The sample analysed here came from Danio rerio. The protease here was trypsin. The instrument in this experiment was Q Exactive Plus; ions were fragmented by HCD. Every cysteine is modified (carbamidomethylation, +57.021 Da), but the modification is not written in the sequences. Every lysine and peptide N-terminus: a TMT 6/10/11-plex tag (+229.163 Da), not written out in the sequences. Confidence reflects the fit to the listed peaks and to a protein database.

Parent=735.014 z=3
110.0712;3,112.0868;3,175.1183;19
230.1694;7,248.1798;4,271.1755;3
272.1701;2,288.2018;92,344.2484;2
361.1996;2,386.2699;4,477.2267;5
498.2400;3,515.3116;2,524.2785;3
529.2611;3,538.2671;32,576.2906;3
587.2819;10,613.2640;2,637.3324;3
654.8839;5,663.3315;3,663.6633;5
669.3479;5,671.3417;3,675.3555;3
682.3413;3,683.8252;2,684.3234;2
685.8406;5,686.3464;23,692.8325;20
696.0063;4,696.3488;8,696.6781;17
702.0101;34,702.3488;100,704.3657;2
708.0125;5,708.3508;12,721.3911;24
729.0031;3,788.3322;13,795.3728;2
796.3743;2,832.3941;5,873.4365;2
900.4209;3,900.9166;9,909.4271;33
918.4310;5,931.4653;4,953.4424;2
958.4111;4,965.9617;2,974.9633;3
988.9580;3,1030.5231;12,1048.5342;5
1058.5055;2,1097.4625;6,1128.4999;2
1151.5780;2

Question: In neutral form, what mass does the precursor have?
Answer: Subtract 1.00728 from the m/z and multiply the result by 3: 2202.020 Da.

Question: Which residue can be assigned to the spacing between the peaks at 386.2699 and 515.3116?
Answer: Gap 129.0417: glutamate (E), residue mass 129.0426.

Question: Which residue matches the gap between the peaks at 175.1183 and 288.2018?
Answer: They sit 113.0835 apart, and that matches leucine or isoleucine (L/I) (residue mass 113.0841).

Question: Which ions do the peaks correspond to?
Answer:
mz,ion
175.1183,y1
288.2018,y2
832.3941,y7
538.2671,y9(2+)
692.8325,y12(2+)
386.2699,b1
515.3116,b2
1128.4999,b7
958.4111,b14(2+)
271.1755,y2-NH3
1058.5055,y9-NH3
529.2611,y9-H2O(2+)
683.8252,y12-H2O(2+)
684.3234,y12-NH3(2+)
721.3911,b4-H3PO4
361.1996,b4-H3PO4(2+)
498.2400,b6-H2O(2+)
1030.5231,b7-H3PO4
637.3324,b9-H3PO4(2+)
909.4271,b14-H3PO4(2+)
965.9617,b15-H3PO4(2+)
702.3488,precursor-H3PO4(3+)
729.0031,precursor-H2O(3+)
110.0712,Imm-H
112.0868,Imm-R-NH3
230.1694,whole tag

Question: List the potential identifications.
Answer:
#1 REHS[+79.9663]PPDSRPNMSDLR, 0.99